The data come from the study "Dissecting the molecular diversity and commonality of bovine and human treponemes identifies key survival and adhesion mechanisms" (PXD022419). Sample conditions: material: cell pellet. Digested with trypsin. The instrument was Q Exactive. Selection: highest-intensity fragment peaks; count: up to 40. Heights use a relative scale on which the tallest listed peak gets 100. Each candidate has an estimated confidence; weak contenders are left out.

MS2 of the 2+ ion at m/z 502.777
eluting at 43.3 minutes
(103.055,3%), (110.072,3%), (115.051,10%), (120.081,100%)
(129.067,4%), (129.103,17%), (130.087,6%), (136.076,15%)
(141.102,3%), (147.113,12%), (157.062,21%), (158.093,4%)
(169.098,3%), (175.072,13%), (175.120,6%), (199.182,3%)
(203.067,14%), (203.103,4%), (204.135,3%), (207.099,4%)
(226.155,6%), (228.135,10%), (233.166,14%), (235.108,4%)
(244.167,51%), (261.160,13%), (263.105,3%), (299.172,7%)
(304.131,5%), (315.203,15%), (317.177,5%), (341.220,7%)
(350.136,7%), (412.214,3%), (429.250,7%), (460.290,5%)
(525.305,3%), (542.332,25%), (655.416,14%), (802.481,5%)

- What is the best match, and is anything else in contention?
  SDFILNAPK - confident

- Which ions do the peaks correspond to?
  {"120.081": "immonium F", "129.103": "y1-H2O+", "130.087": "y1-NH3+", "141.102": "int(AP-CO)", "147.113": "y1+", "169.098": "int(AP)", "175.072": "a2+", "203.067": "b2+", "226.155": "y2-H2O+", "228.135": "int(LN)", "233.166": "int(FI-CO)", "235.108": "int(DF-CO)", "244.167": "y2+", "261.160": "int(FI)", "263.105": "int(DF)", "299.172": "int(LNA)", "315.203": "y3+", "341.220": "int(ILN)", "350.136": "b3+", "429.250": "y4+", "525.305": "y5-NH3+", "542.332": "y5+", "655.416": "y6+", "802.481": "y7+"}

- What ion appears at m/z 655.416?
  mz=655.416; ion=y6+; description=the last 6 residues (ILNAPK), charge 1+